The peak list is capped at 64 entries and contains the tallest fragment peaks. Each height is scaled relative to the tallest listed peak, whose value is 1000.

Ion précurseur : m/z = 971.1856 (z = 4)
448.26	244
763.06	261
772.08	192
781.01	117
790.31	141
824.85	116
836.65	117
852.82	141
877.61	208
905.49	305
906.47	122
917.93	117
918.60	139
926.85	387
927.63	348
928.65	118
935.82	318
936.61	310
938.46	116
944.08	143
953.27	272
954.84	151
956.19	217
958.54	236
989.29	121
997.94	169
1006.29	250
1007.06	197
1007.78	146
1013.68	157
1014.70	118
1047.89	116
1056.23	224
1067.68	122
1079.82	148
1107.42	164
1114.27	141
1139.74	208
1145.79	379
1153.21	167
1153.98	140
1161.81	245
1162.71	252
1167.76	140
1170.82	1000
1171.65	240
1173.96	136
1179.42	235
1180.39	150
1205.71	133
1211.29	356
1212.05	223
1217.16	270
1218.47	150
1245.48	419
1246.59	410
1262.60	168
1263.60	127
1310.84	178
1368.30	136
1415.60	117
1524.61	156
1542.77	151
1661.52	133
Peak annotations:
y4: 448.26
y7: 790.31
y8: 905.49
y11: 1262.60
y13: 1524.61
y17^2: 956.19
y19^2: 1056.23
y21^2: 1170.82
y25^3: 944.08
b8: 938.46
b13: 1542.77
b13^2: 772.08
b16^2: 935.82
b21^2: 1179.42
b22^2: 1245.48
b23^2: 1310.84
b29^2: 1661.52
y13^2 or b13-18^2: 763.06
b19^2 or y28^3: 1079.82
y25^2 or b25-18^2: 1415.60
y8 isotope: 906.47
y11 isotope: 1263.60
Assignment: DVSENTEYDKM(ox)TIQTVTADSIMMNNEDNDITLSK, 0.80; DVSENTEYDKMTIQTVTADSIMM(ox)NNEDNDITLSK, 0.05
Localization is not certain.

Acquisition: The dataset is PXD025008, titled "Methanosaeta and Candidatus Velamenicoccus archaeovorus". Experimental condition: run type: fraction series; organism: Methanosaeta and Candidatus Velamenicoccus archaeovorus (enrichment culture); material: cells; medium: methanogenic medium with limonene as carbon source; fraction: gel slice 02. Cleaved with trypsin. The spectra come from LTQ Orbitrap Velos, and fragmentation was by CID. Fragment m/z values are accurate only to about 0.5.